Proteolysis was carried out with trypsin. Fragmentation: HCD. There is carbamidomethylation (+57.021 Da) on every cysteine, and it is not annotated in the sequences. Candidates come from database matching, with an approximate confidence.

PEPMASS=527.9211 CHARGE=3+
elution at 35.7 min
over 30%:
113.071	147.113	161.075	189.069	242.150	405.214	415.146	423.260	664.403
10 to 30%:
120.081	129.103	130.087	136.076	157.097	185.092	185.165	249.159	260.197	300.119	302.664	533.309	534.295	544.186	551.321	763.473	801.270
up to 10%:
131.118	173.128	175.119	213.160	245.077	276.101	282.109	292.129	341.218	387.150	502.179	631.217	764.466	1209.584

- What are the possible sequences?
  GMSPSDDEVLQYIK [99%]

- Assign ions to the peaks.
  129.10 -> y1-H2O | 130.09 -> y1-NH3 | 136.08 -> immonium Y | 147.11 -> y1 | 157.10 -> int SP-CO | 161.08 -> a2 | 185.09 -> int SP | 185.17 -> int VL-CO | 189.07 -> b2 | 213.16 -> int VL | 242.15 -> int LQ | 245.08 -> int DE | 260.20 -> y2 | 276.10 -> b3 | 282.11 -> int PSD-H2O | 292.13 -> int QY | 300.12 -> int PSD | 341.22 -> int VLQ | 387.15 -> int SPSD | 405.21 -> int LQY | 415.15 -> int PSDD | 423.26 -> y3 | 533.31 -> y4-H2O | 534.30 -> y4-NH3 | 544.19 -> int PSDDE | 551.32 -> y4 | 664.40 -> y5 | 763.47 -> y6 | 801.27 -> b8-H2O

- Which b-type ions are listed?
  b2 and b3.

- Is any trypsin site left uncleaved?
  Count: 0.

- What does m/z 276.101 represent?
  m/z 276.101, ion b3, the first 3 residues (GMS), charge 1+.

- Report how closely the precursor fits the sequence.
  The calculated value is m/z 527.9204, and the resulting error is +1.4 ppm.